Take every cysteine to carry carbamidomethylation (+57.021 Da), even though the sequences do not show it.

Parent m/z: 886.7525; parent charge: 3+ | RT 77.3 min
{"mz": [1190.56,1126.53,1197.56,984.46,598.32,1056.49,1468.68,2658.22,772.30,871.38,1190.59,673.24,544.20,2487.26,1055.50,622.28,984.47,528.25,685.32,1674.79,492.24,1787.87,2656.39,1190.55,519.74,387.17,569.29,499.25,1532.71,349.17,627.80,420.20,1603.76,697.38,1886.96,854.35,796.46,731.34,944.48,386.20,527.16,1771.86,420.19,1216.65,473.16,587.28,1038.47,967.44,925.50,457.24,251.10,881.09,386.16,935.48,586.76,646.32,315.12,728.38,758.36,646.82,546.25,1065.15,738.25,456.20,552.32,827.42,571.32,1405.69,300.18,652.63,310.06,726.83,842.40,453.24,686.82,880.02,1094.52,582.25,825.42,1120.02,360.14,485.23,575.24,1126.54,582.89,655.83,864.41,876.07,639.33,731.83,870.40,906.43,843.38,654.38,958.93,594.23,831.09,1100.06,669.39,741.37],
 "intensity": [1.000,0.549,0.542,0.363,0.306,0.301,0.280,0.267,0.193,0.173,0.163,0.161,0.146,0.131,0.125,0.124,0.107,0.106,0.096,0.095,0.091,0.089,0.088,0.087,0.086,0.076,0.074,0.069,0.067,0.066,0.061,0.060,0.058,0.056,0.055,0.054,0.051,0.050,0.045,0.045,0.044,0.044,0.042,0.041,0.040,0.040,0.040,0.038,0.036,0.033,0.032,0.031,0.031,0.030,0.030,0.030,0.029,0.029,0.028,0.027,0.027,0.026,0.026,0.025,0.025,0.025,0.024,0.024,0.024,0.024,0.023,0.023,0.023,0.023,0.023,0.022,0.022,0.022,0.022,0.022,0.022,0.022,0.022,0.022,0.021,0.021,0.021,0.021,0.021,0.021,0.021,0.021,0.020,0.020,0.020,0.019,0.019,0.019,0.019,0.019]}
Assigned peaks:
349.17 → y3
420.20 → y4
456.20 → int. PTQE
473.16 → b4
527.16 → b5-NH3
544.20 → b5
569.29 → int. PTQEI
587.28 → y11-NH3^2
622.28 → y6
673.24 → b6
731.34 → y14^2
758.36 → y15-NH3^2
772.30 → b7
843.38 → a8
854.35 → b8-NH3
864.41 → y8
871.38 → b8
881.09 → precursor-NH3^3
967.44 → b9-NH3
984.46 → b9
1038.47 → b10-NH3
1055.50 → b10
1126.54 → b11
1190.56 → y11
1197.56 → b12
1468.68 → b15
1532.71 → y15
1603.76 → y16
1674.79 → y17
1787.87 → y18
1886.96 → y19
2658.22 → precursor
Likeliest peptide: NNDEAEVVLAAAGDVPTQEIMAASDK
Confidence in the match: very high, 99%
Modified residues: none | Precursor error: -5.0 ppm | Matched intensity: 54% | Neutral mass: 2657.236 Da | Order taken from the database: N1-E4, G13-V15, P16-Q18, E19-I20, M21-A22, S24-K26

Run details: Cleavage enzyme: trypsin.